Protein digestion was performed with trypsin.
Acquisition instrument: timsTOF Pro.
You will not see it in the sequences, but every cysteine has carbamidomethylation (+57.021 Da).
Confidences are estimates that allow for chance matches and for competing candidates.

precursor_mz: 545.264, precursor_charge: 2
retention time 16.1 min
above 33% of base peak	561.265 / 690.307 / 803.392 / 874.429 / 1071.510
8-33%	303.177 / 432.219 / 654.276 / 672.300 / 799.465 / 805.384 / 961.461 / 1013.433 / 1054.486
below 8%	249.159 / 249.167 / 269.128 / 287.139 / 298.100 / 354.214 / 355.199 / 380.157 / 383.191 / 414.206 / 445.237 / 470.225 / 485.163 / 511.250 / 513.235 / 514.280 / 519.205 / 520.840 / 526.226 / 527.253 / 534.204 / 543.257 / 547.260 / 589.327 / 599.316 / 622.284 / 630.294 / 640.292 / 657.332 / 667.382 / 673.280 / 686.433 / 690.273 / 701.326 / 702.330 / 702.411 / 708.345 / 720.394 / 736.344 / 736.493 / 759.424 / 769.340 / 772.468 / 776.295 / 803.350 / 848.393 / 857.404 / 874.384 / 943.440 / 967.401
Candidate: QSALEEEQR
Confidence: near certain
Calculated monoisotopic mass: 1088.5098 Da
Share of listed intensity explained: 57%
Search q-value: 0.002
Termini: one end was not made by the enzyme
Ions assigned:
269.128,b3-18
287.139,b3
303.177,y2
383.191,b4-17
414.206,y3-18
432.219,y3
511.250,b5-18
543.257,y4-18
561.265,y4
640.292,b6-18
672.300,y5-18
673.280,y5-17
690.307,y5
769.340,b7-18
803.392,y6
857.404,y7-17
874.429,y7
961.461,y8